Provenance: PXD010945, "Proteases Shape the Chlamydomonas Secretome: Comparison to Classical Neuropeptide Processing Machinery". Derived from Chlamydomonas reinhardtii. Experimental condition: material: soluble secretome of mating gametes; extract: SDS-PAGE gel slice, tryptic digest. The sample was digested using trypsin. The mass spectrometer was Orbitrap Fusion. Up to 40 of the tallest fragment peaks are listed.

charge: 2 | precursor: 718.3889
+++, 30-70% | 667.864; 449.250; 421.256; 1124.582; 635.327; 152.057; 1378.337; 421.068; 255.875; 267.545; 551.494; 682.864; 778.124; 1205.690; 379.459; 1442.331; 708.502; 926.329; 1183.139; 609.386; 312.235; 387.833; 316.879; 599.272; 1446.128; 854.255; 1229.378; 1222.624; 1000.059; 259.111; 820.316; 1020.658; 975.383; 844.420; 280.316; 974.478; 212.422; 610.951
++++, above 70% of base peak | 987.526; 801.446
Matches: {"TPLHWAAELGNVK": "very likely, 90%"}
PTMs: none
Chemical formula: C66H102N18O18
Theoretical neutral mass: 1434.7619 Da
Mass error: +0.9 ppm
Share of listed intensity explained: 26%
Bonds covered: 4 of 12
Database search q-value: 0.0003
Measured neutral mass: 1434.763 Da
Order not shown by the fragments: P2-L3, A6-K13
Annotated peaks:
  801.446 y8+
  987.526 y9+
  1124.582 y10+
  667.864 y12++
  449.250 b4+
  635.327 b5+
  421.256 a4+